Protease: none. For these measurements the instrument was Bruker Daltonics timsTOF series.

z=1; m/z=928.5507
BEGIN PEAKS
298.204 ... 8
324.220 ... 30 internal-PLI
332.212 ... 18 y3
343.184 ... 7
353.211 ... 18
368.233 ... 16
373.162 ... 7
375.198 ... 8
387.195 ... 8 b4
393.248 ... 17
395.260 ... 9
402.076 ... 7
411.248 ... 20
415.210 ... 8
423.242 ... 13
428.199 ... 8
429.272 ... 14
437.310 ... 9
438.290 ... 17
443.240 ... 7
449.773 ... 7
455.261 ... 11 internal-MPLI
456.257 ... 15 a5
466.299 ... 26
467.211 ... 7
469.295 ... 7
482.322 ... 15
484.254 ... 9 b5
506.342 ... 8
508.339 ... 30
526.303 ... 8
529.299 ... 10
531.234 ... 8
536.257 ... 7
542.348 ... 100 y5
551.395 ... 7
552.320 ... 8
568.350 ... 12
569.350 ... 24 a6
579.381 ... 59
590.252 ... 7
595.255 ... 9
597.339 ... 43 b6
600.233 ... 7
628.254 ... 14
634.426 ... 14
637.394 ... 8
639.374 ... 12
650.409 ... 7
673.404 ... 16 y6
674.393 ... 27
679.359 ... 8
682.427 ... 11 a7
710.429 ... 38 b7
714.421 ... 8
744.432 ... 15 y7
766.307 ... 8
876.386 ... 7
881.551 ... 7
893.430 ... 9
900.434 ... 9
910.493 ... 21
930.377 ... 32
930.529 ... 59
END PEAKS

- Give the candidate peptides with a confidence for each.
  IAAMPLISL (confidence 90%); or LAAPMILSL (confidence 5%)

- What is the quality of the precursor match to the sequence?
  Error in ppm: -3.1 (calculated m/z 928.5536).

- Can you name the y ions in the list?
  y3, y5, y6 and y7.